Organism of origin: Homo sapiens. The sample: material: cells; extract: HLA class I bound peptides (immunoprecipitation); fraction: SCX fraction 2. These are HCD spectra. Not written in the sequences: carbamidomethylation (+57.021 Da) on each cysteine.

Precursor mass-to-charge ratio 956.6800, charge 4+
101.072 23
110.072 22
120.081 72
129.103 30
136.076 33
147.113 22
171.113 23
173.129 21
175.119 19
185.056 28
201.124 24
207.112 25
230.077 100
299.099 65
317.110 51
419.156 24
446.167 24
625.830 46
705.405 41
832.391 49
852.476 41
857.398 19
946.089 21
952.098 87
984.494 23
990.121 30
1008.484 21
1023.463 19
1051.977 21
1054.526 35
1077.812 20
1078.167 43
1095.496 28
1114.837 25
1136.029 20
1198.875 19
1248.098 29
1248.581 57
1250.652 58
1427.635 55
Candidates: {"DNSFQYTIPHDDSLSGSSSASSCEPVSDFPASFRK isolated at M+1": "90%"}
Mods: only the fixed ones
Calculated monoisotopic mass: 3821.6751 Da
Share of listed intensity explained: 68%
Protein match: Zinc finger protein 512 (ZNF512, Q96ME7)
Protein's organism: Homo sapiens
Neutral mass: 3822.691 Da (M+1 peak)
Order taken from the database: D1-N2, F4-Q5, Y6-I8, P9-L14, S17-A20, S21-E24, P25-V26, S27-D28, P30-R34
Annotation:
b2 230.077
y27³⁺ 952.098
Imm-F 120.081
b3-H2O 299.099
y11 1250.652
y27²⁺ 1427.635
b3 317.110
y11²⁺ 625.830
y6 705.405
y7 852.476
y9 1054.526
Imm-Y 136.076
y1-H2O 129.103
y21²⁺ 1095.496
SL internal 201.124
b4-H2O 446.167
Imm-Q 101.072
y1 147.113
Imm-H 110.072
y20²⁺ 1051.977
SL-CO internal 173.129
y30³⁺ 1077.812
y15²⁺ 857.398
y19²⁺ 1023.463